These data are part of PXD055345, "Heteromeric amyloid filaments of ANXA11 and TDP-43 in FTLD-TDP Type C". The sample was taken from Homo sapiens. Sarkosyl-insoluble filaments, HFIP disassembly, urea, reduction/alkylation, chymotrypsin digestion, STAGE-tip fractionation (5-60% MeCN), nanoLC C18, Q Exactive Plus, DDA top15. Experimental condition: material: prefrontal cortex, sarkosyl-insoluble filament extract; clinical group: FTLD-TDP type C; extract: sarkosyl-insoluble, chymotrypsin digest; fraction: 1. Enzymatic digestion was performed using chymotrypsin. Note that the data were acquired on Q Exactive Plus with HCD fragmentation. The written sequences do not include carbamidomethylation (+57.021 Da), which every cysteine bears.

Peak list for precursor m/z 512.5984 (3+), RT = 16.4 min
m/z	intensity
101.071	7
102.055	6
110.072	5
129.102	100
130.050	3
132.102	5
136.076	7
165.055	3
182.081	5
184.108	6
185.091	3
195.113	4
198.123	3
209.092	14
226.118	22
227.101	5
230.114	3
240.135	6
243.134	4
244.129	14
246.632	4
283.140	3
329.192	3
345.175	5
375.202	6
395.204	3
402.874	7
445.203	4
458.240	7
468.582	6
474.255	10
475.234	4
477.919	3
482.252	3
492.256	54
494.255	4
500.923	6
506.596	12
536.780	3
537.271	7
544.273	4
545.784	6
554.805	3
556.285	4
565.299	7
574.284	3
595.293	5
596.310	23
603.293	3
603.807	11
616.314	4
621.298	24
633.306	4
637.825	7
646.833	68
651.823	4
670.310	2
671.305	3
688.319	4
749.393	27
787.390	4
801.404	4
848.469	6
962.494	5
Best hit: DKTTQNVKEPGRY
Certainty: 0.99
PTMs: none
Elemental formula: C65H106N20O23
Theoretical neutral mass: 1534.7740 Da
Precursor error: -0.4 ppm
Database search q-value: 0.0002
Species: Homo sapiens
Order not fixed by the main ion series: G11-R12
Matched peaks: y1 (182.081), y3 (395.204), y4 (492.256), y4++ (246.632), y5 (621.298), y6 (749.393), y6++ (375.202), y7 (848.469), y8 (962.494), y9++ (545.784), y10++ (596.310), y11++ (646.833), y12+++ (474.255), b2 (244.129), b3 (345.175), b5 (574.284), b6 (688.319), b7 (787.390), y4-NH3 (475.234), y5-H2O (603.293), y9-H2O++ (536.780), y9-NH3++ (537.271), y11-H2O++ (637.825), b2-H2O (226.118), b2-NH3 (227.101), b6-H2O (670.310), b6-NH3 (671.305), prec-H2O+++ (506.596), int TQ (230.114), int TTQN (445.203), Q immonium (101.071), E immonium (102.055), Y immonium (136.076)